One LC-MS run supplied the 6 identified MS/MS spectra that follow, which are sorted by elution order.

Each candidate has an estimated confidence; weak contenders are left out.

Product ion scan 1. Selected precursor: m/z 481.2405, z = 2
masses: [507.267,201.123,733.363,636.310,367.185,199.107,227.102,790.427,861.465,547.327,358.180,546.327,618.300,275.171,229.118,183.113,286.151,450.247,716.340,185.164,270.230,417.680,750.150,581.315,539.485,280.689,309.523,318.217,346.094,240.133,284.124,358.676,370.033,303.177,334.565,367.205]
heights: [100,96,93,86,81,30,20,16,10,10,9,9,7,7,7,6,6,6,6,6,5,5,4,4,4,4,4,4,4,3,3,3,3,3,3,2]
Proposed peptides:
#1 DLPEGFQR [confident]
Precursor error: -0.0 ppm
Share of listed intensity explained: 83%
Cleavages seen: 5 of 7
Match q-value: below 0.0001
Protein match: Acetyl-coenzyme A carboxylase carboxyl transferase subunit beta (accD, Q8KC71)
Position in protein: 240-247
Fragment assignments: 303.177 is y2, 450.247 is y3, 507.267 is y4, 636.310 is y5, 733.363 is y6, 367.185 is y6^2+, 229.118 is b2, 286.151 is y2-NH3, 618.300 is y5-H2O, 716.340 is y6-NH3, 358.180 is y6-H2O^2+, 358.676 is y6-NH3^2+, 201.123 is a2, 199.107 is internal-PE-CO, 227.102 is internal-PE, 284.124 is internal-PEG

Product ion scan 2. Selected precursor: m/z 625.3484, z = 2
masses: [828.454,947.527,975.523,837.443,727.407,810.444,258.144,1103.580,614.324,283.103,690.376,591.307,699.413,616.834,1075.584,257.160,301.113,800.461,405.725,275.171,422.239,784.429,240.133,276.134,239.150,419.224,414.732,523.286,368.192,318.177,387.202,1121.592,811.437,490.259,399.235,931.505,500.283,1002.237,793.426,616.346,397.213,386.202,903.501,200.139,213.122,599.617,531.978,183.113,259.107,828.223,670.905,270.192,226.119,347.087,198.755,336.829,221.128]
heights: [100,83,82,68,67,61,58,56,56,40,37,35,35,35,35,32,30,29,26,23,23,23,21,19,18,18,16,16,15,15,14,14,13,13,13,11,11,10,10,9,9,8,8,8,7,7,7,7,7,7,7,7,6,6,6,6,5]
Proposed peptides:
#1 RLETNLTFQK [confident]
Precursor error: -0.3 ppm
Share of listed intensity explained: 63%
Cleavages seen: 8 of 9
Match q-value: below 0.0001
Protein match: Hydrolase, haloacid dehalogenase-like family (CT1315, Q8KCU5)
Position in protein: 1002-1011
Fragment assignments: 275.171 is y2, 422.239 is y3, 523.286 is y4, 270.192 is b2, 399.235 is b3, 500.283 is b4, 614.324 is b5, 727.407 is b6, 828.454 is b7, 414.732 is b7^2+, 975.523 is b8, 1103.580 is b9, 257.160 is y2-H2O, 258.144 is y2-NH3, 1075.584 is y9-H2O, 810.444 is b7-H2O, 405.725 is b7-H2O^2+, 699.413 is a6, 800.461 is a7, 947.527 is a8, 616.346 is precursor-H2O^2+, 616.834 is precursor-NH3^2+, 276.134 is internal-FQ
Probable co-eluting peptide: EGNIFVTATGNK (2+), giving 301.113 is b3, 318.177 is y3, 419.224 is y4, 490.259 is y5, 591.307 is y6, 690.376 is y7, 837.443 is y8, 1121.592 is y11

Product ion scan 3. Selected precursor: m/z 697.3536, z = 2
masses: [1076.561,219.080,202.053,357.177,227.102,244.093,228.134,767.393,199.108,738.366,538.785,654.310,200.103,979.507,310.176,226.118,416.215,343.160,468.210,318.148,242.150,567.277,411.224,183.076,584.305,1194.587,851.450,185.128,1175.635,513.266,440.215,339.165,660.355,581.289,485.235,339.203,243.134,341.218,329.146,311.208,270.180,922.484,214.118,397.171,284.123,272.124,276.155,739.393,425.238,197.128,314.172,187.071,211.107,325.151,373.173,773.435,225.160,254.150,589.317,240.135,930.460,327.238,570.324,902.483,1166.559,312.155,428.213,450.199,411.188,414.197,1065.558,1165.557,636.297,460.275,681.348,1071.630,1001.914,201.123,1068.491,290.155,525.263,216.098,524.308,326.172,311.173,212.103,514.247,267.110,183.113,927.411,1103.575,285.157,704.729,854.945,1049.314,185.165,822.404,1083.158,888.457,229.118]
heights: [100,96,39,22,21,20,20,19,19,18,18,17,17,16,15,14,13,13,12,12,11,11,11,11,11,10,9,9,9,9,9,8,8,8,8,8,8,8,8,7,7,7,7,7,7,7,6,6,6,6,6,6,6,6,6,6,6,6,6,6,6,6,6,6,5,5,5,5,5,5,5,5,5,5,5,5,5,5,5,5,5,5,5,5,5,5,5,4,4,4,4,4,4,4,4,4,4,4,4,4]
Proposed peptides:
#1 AM(+15.99)VPGAIGEEIYK [confident]
Precursor error: -2.3 ppm
Share of listed intensity explained: 35%
Cleavages seen: 8 of 12
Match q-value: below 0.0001
Protein match: Peptidase, M24 family protein (CT2145, Q8KAL1)
Position in protein: 281-293
Fragment assignments: 310.176 is y2, 681.348 is y5, 738.366 is y6, 851.450 is y7, 922.484 is y8, 979.507 is y9, 1076.561 is y10, 538.785 is y10^2+, 1175.635 is y11, 219.080 is b2, 318.148 is b3, 254.150 is b3-CH4SO, 290.155 is a3, 226.118 is internal-PGA, 242.150 is internal-GAI, 339.203 is internal-PGAI, 525.263 is internal-PGAIGE

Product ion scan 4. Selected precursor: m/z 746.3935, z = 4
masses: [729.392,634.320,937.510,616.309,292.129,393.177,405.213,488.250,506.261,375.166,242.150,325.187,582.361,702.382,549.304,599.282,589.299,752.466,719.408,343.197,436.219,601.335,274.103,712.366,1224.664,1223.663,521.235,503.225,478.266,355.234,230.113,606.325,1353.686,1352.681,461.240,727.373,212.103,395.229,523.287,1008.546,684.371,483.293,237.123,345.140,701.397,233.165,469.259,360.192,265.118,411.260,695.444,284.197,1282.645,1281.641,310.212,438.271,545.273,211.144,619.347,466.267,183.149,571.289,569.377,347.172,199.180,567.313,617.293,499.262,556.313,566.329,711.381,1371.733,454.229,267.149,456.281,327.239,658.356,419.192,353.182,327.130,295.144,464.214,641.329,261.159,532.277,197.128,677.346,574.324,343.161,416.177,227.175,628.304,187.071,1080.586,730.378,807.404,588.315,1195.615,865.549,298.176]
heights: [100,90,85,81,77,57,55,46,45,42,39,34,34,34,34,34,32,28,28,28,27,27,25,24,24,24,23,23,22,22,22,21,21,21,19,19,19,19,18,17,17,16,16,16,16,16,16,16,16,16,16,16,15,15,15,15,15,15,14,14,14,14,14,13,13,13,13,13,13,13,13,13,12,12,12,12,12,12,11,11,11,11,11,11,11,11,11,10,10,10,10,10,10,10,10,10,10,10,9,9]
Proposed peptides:
#1 KGSPLVIGLGDGEFFIASDAAPIVEHTNK [confident]
Precursor error: -1.7 ppm
Share of listed intensity explained: 27%
Cleavages seen: 14 of 28
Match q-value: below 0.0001
Protein match: Glutamine--fructose-6-phosphate aminotransferase [isomerizing] (glmS, Q8KG38)
Position in protein: 180-208
Fragment assignments: 261.159 is y2, 499.262 is y4, 628.304 is y5, 727.373 is y6, 937.510 is y8, 469.259 is y8^2+, 1008.546 is y9, 1281.641 is y12, 641.329 is y12^2+, 1352.681 is y13, 483.293 is b5, 242.150 is b5^2+, 582.361 is b6, 695.444 is b7, 752.466 is b8, 865.549 is b9, 1223.663 is b13, 589.299 is y11-NH3^2+, 353.182 is b4-NH3, 466.267 is b5-NH3, 274.103 is internal-ASD, 284.197 is internal-IGL, 298.176 is internal-SPL, 310.212 is internal-PLV, 343.161 is internal-GLGD, 345.140 is internal-ASDA, 1224.664 is b13 isotope, 1282.645 is y12 isotope, 1353.686 is y13 isotope

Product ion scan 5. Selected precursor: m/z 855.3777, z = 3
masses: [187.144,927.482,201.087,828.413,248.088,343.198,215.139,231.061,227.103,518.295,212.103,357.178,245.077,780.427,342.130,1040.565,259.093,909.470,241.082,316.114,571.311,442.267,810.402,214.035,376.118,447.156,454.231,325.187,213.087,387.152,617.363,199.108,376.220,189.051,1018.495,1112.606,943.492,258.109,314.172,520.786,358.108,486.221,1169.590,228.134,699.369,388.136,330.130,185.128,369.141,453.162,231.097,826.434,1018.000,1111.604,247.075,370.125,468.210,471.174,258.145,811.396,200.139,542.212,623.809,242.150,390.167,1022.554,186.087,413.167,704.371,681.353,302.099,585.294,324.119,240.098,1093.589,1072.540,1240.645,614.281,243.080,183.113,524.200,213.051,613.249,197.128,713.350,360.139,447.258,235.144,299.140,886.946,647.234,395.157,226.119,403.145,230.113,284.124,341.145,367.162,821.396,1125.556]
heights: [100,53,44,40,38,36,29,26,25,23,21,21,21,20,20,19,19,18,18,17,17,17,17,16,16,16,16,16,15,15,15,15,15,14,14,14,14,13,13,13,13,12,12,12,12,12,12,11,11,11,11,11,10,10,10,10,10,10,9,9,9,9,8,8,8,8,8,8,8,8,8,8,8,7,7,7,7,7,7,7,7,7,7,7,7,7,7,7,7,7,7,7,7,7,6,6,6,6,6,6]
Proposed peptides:
#1 TLQVEQEVLAEMDEAAEEETAND [confident]
Precursor error: -0.3 ppm
Share of listed intensity explained: 49%
Cleavages seen: 11 of 22
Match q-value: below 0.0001
Protein match: Small ribosomal subunit protein uS2 (rpsB, Q8KBK6)
Position in protein: 227-249
Fragment assignments: 248.088 is y2, 215.139 is b2, 343.198 is b3, 442.267 is b4, 571.311 is b5, 699.369 is b6, 828.413 is b7, 927.482 is b8, 1040.565 is b9, 1111.604 is b10, 1240.645 is b11, 231.061 is y2-NH3, 302.099 is y3-NH3, 403.145 is y4-NH3, 197.128 is b2-H2O, 325.187 is b3-H2O, 681.353 is b6-H2O, 810.402 is b7-H2O, 909.470 is b8-H2O, 1022.554 is b9-H2O, 1093.589 is b10-H2O, 187.144 is a2, 314.172 is internal-LAE, 316.114 is internal-DEA, 330.130 is internal-AEE, 342.130 is internal-EET-H2O, 357.178 is internal-QVE, 358.108 is internal-EMD-H2O, 360.139 is internal-EET, 369.141 is internal-EQE-H2O, 370.125 is internal-EEE-H2O, 376.118 is internal-EMD, 387.152 is internal-EQE, 388.136 is internal-EEE, 447.156 is internal-AEMD, 486.221 is internal-VEQE
Probable co-eluting peptide: TLPNLELHGLDM(+15.99)HIGSQIFDPEYYVAATQK (4+), giving 376.220 is y3, 447.258 is y4, 518.295 is y5, 617.363 is y6, 780.427 is y7, 943.492 is y8, 1072.540 is y9, 1169.590 is y10

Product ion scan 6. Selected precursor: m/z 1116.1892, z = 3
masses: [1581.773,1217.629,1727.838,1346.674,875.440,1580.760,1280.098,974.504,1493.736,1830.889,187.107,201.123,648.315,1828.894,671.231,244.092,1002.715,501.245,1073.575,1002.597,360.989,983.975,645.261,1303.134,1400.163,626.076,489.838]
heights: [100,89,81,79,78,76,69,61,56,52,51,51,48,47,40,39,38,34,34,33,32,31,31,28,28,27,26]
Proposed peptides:
#1 ISVGEGM(+15.99)VSVGDFSHTFSFEGSVVNLFYYR [probable]
Precursor error: -5.8 ppm
Share of listed intensity explained: 68%
Cleavages seen: 12 of 29
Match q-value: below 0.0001
Protein match: Bacteriochlorophyll a protein (fmoA, Q46393)
Position in protein: 97-126
Fragment assignments: 501.245 is y3, 648.315 is y4, 875.440 is y6, 974.504 is y7, 1073.575 is y8, 1217.629 is y10, 1346.674 is y11, 1493.736 is y12, 1580.760 is y13, 1727.838 is y14, 1828.894 is y15, 201.123 is b2, 187.107 is internal-SV, 244.092 is internal-GEG, 1581.773 is y13 isotope

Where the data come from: Species: Chlorobaculum tepidum TLS. Conditions of this sample: material: whole cell lysate; time: 20 hours post incubation. Protein cleavage by trypsin. Note that fragmentation was by HCD.